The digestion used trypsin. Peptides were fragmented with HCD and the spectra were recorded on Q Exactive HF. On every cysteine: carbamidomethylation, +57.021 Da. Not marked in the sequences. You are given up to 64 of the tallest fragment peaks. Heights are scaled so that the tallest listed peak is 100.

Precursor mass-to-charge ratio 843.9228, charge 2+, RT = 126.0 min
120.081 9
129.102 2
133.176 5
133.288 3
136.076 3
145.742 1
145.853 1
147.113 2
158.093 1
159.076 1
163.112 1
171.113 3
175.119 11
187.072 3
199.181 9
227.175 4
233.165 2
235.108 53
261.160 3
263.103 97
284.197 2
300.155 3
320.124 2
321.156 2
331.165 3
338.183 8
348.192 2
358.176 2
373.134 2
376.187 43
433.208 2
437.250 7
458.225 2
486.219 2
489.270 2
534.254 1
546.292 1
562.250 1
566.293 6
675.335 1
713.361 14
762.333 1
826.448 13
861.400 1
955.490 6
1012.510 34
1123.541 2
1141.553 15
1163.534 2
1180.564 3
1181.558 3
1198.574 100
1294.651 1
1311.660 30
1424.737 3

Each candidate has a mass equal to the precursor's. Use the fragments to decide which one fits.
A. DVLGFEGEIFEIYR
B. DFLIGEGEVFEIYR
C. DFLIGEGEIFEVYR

It's C: DFLIGEGEIFEVYR. Series b and y, matched ions: 2 for A, 15 for B and 18 for C.

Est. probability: 0.99
Fragment annotation: 120.081 (imm F), 136.076 (imm Y), 158.093 (y1-NH3), 159.076 (GE-CO internal), 171.113 (IG internal), 175.119 (y1), 187.072 (GE internal), 199.181 (LI-CO internal), 227.175 (LI internal), 233.165 (FL-CO internal), 235.108 (a2), 261.160 (FL internal), 263.103 (b2), 284.197 (LIG internal), 300.155 (IGE internal), 321.156 (y2-NH3), 338.183 (y2), 348.192 (a3), 358.176 (b3-H2O), 373.134 (GEGE internal), 376.187 (b3), 437.250 (y3), 489.270 (b4), 546.292 (b5), 566.293 (y4), 675.335 (b6), 713.361 (y5), 826.448 (y6), 861.400 (b8), 955.490 (y7), 1012.510 (y8), 1123.541 (y9-H2O), 1141.553 (y9), 1180.564 (y10-H2O), 1181.558 (y10-NH3), 1198.574 (y10), 1311.660 (y11), 1424.737 (y12)